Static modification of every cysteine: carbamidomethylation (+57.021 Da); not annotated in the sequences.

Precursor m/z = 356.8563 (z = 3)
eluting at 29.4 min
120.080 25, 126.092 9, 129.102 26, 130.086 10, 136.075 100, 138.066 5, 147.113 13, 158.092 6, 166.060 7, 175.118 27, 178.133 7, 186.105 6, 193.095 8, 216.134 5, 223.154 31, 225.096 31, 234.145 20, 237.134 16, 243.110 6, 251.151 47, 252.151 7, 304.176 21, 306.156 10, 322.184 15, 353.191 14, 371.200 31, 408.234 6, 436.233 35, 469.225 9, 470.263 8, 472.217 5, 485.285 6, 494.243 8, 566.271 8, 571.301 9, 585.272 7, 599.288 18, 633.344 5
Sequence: HLANYVHSK (99%)
Calculated monoisotopic mass: 1067.5512 Da | Precursor error: -3.9 ppm | Share of listed intensity explained: 74% | Bonds covered: 7 of 8 | Source protein: Alpha-galactosidase (Gla, A0ABK0LNX9) | Location: 121-129 | Residues the ladder does not order: H1-L2
Fragment assignments:
129.102	y1-H2O
130.086	y1-NH3
136.075	imm Y
147.113	y1
186.105	y3++
216.134	y2-H2O
223.154	a2
225.096	int HS
234.145	y2
237.134	int VH
251.151	b2
304.176	b3-H2O
322.184	b3
353.191	y3-H2O
371.200	y3
408.234	a4
436.233	b4
470.263	y4
571.301	a5
599.288	b5
633.344	y5

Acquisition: organism=Rattus norvegicus. The study asks how sympathetic neurons affect cardiomyocyte network dynamics and conduction, using neonatal rat cardiomyocyte monocultures and sympathetic stellate neuron–cardiomyocyte co-cultures. Label-free proteomics compared co-cultures with myocyte monocultures. Only the co-culture runs are in this set. The digest was prepared with trypsin. Acquisition instrument: Q Exactive.